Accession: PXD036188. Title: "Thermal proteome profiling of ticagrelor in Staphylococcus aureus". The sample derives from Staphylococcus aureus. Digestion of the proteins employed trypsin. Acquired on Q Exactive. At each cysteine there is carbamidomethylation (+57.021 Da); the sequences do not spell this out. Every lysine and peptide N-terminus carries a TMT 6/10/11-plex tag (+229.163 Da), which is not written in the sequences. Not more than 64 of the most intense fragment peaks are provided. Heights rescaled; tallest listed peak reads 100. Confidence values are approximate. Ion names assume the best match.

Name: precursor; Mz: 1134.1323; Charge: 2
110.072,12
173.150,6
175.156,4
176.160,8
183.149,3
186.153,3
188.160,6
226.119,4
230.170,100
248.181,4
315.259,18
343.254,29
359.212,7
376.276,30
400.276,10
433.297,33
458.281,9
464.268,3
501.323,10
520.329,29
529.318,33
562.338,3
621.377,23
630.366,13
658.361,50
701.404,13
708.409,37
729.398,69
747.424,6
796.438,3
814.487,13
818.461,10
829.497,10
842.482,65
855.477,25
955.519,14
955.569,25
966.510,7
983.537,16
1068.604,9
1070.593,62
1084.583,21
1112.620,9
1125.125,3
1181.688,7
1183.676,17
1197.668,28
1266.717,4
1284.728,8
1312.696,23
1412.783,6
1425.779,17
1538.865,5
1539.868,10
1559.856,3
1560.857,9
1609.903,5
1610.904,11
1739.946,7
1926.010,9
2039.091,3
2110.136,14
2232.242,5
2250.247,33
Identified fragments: intact tag at 230.170; a1 at 315.259; b1 at 343.254; y1 at 376.276; b2 at 400.276; y2 at 433.297; a3 at 501.323; y3 at 520.329; b3 at 529.318; y4 at 621.377; a4 at 630.366; b4 at 658.361; a5 at 701.404; y5 at 708.409; b5 at 729.398; a6 at 814.487; b6 at 842.482; y6 at 855.477; b7 at 955.569; y7-NH3 at 966.510; y7 at 983.537; b8 at 1070.593; y8 at 1084.583; precursor-H2O^2 at 1125.125; b9 at 1183.676; y9 at 1197.668; b10-H2O at 1266.717; b10 at 1284.728; y10 at 1312.696; b11 at 1412.783; y11 at 1425.779; y12 at 1538.865; b12 at 1559.856; y13 at 1609.903
First choice: LGEEAIIDLTQFSTSGK
Match confidence: secure
Mods: only the fixed ones
Chemical formula: C95[13C]8H169N21[15N]2O33
Theoretical neutral mass: 2266.2462 Da
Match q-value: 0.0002
Neutral mass: 2266.250 Da